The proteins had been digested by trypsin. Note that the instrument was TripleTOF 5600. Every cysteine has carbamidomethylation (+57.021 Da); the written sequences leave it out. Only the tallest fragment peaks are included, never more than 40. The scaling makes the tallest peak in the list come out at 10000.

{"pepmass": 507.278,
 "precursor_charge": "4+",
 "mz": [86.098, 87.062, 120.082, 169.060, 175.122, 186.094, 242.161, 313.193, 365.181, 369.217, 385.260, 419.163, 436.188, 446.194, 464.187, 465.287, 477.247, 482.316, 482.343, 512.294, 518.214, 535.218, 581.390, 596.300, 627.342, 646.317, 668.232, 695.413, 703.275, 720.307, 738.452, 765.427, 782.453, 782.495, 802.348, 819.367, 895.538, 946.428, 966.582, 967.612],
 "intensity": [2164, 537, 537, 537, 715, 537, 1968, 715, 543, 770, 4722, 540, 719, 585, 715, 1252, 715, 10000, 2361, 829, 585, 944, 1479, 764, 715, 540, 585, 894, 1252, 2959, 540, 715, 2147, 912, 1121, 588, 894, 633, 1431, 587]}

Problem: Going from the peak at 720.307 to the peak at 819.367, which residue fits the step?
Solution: Delta = 99.060; match: valine (V) (residue mass 99.068).

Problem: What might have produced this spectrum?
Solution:
1. ANDYANAVLQALSNVPPLR | 99%

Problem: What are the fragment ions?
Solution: 86.10 Imm-L/I | 169.06 b2-NH3 | 175.12 y1 | 385.26 y3 | 436.19 a4 | 464.19 b4 | 465.29 y4-NH3 | 482.32 y4 | 535.22 b5 | 581.39 y5 | 695.41 y6 | 703.28 b7-NH3 | 720.31 b7 | 765.43 y7-NH3 | 782.45 y7 | 802.35 b8-NH3 | 819.37 b8 | 895.54 y8 | 966.58 y9

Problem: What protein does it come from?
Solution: Ubiquitin carboxyl-terminal hydrolase 39 (USP39, Q53GS9), residues 232 to 250.

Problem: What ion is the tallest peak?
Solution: Peak m/z 482.316 -> y4: the last 4 residues (PPLR), charge 1+.

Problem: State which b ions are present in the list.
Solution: b4, b5, b7 and b8.